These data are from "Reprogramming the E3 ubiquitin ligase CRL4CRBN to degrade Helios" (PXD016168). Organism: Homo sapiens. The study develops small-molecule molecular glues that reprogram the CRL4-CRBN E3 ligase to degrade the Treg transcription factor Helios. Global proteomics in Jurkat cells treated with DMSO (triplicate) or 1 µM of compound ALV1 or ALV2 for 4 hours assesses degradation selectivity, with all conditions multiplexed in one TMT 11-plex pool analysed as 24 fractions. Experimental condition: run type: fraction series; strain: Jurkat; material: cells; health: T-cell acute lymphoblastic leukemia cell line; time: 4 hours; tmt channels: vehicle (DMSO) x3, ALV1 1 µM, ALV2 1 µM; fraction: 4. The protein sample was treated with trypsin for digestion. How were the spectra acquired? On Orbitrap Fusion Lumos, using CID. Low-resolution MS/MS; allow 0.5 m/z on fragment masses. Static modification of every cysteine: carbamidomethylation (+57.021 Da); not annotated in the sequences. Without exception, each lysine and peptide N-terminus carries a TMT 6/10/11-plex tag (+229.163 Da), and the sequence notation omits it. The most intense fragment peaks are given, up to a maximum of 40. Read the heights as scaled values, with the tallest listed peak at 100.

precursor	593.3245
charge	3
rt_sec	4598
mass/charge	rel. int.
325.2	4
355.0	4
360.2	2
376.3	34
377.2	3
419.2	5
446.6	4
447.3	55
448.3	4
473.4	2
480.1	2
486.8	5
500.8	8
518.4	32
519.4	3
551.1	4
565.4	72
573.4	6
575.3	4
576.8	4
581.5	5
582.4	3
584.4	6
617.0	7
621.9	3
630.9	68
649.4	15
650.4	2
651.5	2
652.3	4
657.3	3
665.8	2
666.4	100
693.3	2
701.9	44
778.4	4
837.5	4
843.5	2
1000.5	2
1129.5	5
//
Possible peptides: {"HLLEDYEMAAK": "confident, 99%"}
PTMs: only the fixed ones
Chemical formula: C74[13C]8H130N16[15N]2O23S
Taxon: Homo sapiens
Precursor neutral mass: 1776.952 Da
Termini: one end was not made by the enzyme
Order taken from the database: H1-D5
Fragment matches:
325.2,y4++
376.3,y1
377.2,y1 13C
419.2,b5++
447.3,y2
448.3,y2 13C
500.8,b6++
518.4,y3
519.4,y3 13C
565.4,a3 or b7++
575.3,b3-H2O
584.4,y8-H2O++
621.9,b8-H2O++
630.9,b8++
649.4,y4
650.4,y4 13C
657.3,b9-H2O++
666.4,b9++
701.9,b10++
778.4,y5
837.5,b5
1000.5,b6
1129.5,b7